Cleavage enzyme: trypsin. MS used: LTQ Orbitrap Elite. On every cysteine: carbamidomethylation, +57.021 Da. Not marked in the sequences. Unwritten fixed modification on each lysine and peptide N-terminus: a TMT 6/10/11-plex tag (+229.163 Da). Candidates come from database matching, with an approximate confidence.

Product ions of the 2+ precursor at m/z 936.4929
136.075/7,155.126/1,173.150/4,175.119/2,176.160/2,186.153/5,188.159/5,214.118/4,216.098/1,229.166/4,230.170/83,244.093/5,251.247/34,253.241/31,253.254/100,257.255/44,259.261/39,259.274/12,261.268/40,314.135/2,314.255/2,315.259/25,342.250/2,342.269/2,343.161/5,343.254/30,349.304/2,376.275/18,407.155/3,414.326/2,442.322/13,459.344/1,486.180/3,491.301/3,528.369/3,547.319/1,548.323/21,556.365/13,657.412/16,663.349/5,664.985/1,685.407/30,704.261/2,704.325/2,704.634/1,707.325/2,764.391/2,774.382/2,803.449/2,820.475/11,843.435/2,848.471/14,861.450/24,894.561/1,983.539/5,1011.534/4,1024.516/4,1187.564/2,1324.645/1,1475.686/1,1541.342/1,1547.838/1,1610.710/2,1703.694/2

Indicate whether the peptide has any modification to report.
No.

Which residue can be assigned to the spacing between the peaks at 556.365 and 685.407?
A difference of 129.042 is observed; it matches glutamate (E), residue mass 129.043.

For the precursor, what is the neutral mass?
The expression (m/z − 1.00728) × 2 evaluates to 1870.971 Da.

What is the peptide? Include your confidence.
1. IVNEYYPTDGDK 99%

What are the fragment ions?
230.170 [tag ion], 343.254 [b1], 685.407 [b4], 315.259 [a1], 861.450 [y6], 548.323 [y3], 376.275 [y1], 657.412 [a4], 848.471 [b5], 442.322 [b2], 556.365 [b3], 820.475 [a5], 136.075 [Y immonium], 343.161 [int. VNE], 983.539 [a6], 663.349 [y4], 1024.516 [y7], 1011.534 [b6], 407.155 [int. NEY], 528.369 [a3], 486.180 [int. PTDGD], 491.301 [y2], 707.325 [y10-NH3++], 764.391 [y5], 414.326 [a2], 314.135 [int. PTD], 843.435 [y6-H2O]